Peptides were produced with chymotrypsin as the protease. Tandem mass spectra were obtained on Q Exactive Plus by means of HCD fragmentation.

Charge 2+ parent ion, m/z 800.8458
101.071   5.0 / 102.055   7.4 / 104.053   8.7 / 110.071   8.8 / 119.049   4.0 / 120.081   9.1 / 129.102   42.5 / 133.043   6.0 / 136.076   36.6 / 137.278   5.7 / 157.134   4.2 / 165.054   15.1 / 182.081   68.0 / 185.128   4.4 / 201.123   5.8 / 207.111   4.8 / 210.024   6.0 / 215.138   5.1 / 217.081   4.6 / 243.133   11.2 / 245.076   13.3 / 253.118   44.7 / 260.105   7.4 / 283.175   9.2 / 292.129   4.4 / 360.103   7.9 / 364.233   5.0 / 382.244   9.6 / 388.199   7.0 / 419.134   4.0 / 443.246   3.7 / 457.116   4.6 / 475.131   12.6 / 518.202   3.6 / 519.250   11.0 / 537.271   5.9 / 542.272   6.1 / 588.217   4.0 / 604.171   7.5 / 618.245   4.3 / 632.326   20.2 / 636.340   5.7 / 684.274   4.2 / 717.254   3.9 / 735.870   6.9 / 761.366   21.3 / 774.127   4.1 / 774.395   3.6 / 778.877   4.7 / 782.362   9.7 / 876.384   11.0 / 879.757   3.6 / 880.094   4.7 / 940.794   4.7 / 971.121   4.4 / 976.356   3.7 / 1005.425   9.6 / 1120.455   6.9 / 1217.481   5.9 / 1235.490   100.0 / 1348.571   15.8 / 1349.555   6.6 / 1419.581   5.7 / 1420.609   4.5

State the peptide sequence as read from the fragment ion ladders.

The 2+ precursor at m/z 800.8458 corresponds to a neutral mass of 1599.677 Da.

b series, read from the N-terminus, starting from a proton (1.007):
b? 388.199: +387.192 = a gap that this step does not resolve
b? 519.250: +131.051 = M
b? 632.326: +113.076 = L/I
b? 761.366: +129.040 = E
b? 876.384: +115.018 = D
b? 1005.425: +129.041 = E
b? 1120.455: +115.030 = D
b? 1235.490: +115.035 = D
b? 1348.571: +113.081 = L/I
Delta (MH+ - H2O - last b): 234.10 = a gap, perhaps A + Y, or F + S, or H + P

So far the sequence reads [387.192 Da]MLEDEDDL[234.10 Da], with masses in place of the unread parts. I and L are not distinguished.

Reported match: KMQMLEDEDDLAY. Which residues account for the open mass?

KMQ weighs 387.194, for the gap of 387.192.
AY weighs 234.100, for the gap of 234.10.
Whole peptide: calculated 1599.680 Da, measured 1599.677.

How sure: very strong
Peak annotations:
  101.071 imm Q
  102.055 imm E
  104.053 imm M
  136.076 imm Y
  157.134 int LA-CO
  182.081 y1
  185.128 int LA
  215.138 int LE-CO
  217.081 int ED-CO
  243.133 int LE
  245.076 int ED
  253.118 y2
  260.105 int MQ
  360.103 int DED
  388.199 b3
  475.131 int DEDD
  519.250 b4
  618.245 b10^2
  632.326 b5
  761.366 b6
  876.384 b7
  1005.425 b8
  1120.455 b9
  1217.481 b10-H2O
  1235.490 b10
  1348.571 b11